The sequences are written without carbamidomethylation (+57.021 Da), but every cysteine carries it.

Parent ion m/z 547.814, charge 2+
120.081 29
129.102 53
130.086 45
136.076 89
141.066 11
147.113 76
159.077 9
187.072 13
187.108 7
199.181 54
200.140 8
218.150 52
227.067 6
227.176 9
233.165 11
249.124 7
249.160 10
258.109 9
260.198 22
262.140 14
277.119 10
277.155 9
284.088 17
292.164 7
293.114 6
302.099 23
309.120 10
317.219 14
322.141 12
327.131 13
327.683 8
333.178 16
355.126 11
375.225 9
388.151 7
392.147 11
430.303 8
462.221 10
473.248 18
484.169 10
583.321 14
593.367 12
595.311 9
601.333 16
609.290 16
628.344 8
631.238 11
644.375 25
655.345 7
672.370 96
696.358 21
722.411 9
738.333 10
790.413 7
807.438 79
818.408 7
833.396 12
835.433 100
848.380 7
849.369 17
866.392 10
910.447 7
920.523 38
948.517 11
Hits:
1. RETLTAYIK, firm, 99%
PTMs: none
Monoisotopic mass: 1093.6132 Da
Share of listed intensity explained: 54%
Source protein: Ribonuclease Y (rny, Q8RHT2)
Measured neutral mass: 1093.613 Da
Explained peaks:
120.081 29 none
129.102 53 y1-H2O
130.086 45 y1-NH3
136.076 89 imm Y
141.066 11 none
147.113 76 y1
159.077 9 none
187.072 13 none
187.108 7 none
199.181 54 none
200.140 8 none
218.150 52 none
227.067 6 none
227.176 9 none
233.165 11 none
249.124 7 none
249.160 10 internal-YI-CO
258.109 9 none
260.198 22 y2
262.140 14 none
277.119 10 none
277.155 9 internal-YI
284.088 17 none
292.164 7 b5-H2O²⁺
293.114 6 none
302.099 23 none
309.120 10 none
317.219 14 none
322.141 12 none
327.131 13 none
327.683 8 b6-H2O²⁺
333.178 16 none
355.126 11 none
375.225 9 none
388.151 7 none
392.147 11 none
430.303 8 none
462.221 10 none
473.248 18 none
484.169 10 none
583.321 14 b5-H2O
593.367 12 none
595.311 9 none
601.333 16 b5
609.290 16 none
628.344 8 none
631.238 11 none
644.375 25 a6
655.345 7 b6-NH3
672.370 96 b6
696.358 21 none
722.411 9 none
738.333 10 none
790.413 7 none
807.438 79 a7
818.408 7 b7-NH3
833.396 12 none
835.433 100 b7
848.380 7 none
849.369 17 none
866.392 10 none
910.447 7 none
920.523 38 a8
948.517 11 b8
Likely co-fragmented peptide: IIQEFEDAK/2 at m/z 546.78, with y2 (218.150) | b2 (227.176) | y3 (333.178) | y4 (462.221) | y5 (609.290) | y6 (738.333) | y7 (866.392)

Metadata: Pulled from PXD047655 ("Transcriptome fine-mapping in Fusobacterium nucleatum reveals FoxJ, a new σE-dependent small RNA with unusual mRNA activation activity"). Material from Fusobacterium nucleatum subsp. nucleatum ATCC 23726 was analysed. Sample details: strain: ATCC 23726; material: cells; genome: NZ_CP028109.1. The digest was prepared with trypsin. Instrument = Orbitrap Fusion; fragmentation = HCD.